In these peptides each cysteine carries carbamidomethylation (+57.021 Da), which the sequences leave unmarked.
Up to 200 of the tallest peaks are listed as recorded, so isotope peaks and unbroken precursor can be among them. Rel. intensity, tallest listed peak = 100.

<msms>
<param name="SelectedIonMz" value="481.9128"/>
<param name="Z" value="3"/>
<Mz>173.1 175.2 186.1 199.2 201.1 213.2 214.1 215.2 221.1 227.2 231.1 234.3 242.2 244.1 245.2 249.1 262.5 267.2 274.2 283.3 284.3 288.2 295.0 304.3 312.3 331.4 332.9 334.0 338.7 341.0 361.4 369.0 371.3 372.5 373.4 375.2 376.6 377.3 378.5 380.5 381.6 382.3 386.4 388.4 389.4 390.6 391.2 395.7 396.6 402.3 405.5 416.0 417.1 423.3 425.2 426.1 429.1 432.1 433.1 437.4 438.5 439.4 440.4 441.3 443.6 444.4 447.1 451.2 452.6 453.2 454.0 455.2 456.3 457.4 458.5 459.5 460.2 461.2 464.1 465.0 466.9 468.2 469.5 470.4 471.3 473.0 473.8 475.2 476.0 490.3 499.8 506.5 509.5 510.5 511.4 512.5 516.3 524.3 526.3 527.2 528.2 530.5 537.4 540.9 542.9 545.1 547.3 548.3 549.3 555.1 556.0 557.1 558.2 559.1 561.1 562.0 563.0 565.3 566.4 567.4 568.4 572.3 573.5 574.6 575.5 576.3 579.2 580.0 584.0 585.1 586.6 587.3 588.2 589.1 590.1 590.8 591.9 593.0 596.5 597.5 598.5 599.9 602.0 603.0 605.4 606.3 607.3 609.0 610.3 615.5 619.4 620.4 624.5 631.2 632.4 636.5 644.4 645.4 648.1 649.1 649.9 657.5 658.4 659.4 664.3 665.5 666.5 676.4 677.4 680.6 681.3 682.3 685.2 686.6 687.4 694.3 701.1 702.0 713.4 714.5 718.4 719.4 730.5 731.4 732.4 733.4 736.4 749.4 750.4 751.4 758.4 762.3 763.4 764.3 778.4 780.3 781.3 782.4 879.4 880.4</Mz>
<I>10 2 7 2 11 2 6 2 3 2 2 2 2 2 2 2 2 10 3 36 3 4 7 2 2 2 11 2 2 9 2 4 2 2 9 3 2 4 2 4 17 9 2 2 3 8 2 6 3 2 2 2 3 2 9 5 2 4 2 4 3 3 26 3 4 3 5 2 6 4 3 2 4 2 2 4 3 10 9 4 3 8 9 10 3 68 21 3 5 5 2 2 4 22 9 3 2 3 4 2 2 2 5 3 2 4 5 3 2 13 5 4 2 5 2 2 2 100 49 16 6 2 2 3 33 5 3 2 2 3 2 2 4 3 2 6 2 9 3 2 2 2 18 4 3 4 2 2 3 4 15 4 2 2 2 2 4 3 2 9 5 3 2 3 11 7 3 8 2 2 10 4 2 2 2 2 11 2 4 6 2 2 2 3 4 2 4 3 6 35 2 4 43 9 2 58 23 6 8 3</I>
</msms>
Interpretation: FFQEEVVPPHSK
Confidence: near certain, 99%
Lower-ranked matches: none close
Mods: none
Elemental formula: C68H98N16O19
Share of listed intensity explained: 37%
Neutral mass: 1442.717 Da
Explained peaks: y4 468.2, y5 565.3, y5^2 283.3, y6 664.3, y6^2 332.9, y7 763.4, y10^2 575.5, b5 681.3, b6 780.3, b6^2 390.6, b7 879.4, b7^2 440.4, y7-18^2 373.4, a2 267.2, y11^2 or b11^2 649.1, y5+i 566.4, b5+i 682.3, y7+i 764.3, b6+i 781.3, b7+i 880.4

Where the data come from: The sample originates from Magallana gigas. Enzyme used for proteolysis: trypsin. Fragment tolerance: 0.5 m/z.